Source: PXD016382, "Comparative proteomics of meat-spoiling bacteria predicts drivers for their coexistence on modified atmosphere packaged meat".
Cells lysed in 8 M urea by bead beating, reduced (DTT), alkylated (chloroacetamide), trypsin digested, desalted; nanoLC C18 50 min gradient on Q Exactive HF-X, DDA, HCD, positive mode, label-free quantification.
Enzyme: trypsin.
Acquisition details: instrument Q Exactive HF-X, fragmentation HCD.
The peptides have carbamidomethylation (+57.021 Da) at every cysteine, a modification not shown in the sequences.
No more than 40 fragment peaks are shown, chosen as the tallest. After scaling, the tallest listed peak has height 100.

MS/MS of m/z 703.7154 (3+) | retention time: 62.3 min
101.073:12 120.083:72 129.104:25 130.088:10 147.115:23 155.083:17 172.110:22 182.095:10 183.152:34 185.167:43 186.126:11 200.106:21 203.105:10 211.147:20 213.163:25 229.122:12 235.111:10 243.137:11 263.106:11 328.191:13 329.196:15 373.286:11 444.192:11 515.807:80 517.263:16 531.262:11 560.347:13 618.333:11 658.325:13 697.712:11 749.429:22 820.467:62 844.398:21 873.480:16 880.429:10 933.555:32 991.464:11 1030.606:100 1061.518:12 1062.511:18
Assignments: y1+ +K at 147.12, y3+ +LL at 373.29, y6+ +NFD at 749.43, y7+ +A at 820.47, y8+ +L at 933.56, y9+ +P at 1030.61, y9++ at 515.81, b2+ +QA at 200.11, y1-H2O+ at 129.10, y1-NH3+ at 130.09, b2-H2O+ at 182.10, b4-H2O+ at 444.19, b8-NH3+ at 844.40, b9-NH3+ at 991.46, b10-H2O+ at 1061.52, b10-NH3+ at 1062.51, b10-H2O++ at 531.26, a1+ at 101.07, a2+ at 172.11, precursor-H2O+++ at 697.71, int. PL-CO at 183.15, int. GK at 186.13, int. PL at 211.15, int. DL at 229.12, int. FD-CO at 235.11, int. FD at 263.11, int. PLANFD at 658.33, immonium F at 120.08
Suggested sequence: QAFDGKVDFAPLANFDLLK
Assignment confidence: 0.90
Other contenders: n/a
Formula: C99H149N23O28 | Calculated mass: 2108.0942 Da | Precursor mass error: +14.3 ppm | Share of listed intensity explained: 78% | From protein: Purine nucleoside phosphorylase DeoD-type (deoD, A0AAW8RFZ7) | Protein positions: 118-136 | Organism: Carnobacterium divergens | Observed mass: 2108.124 Da | Order not shown by the fragments: Q1-A2, F3-A10, N14-D16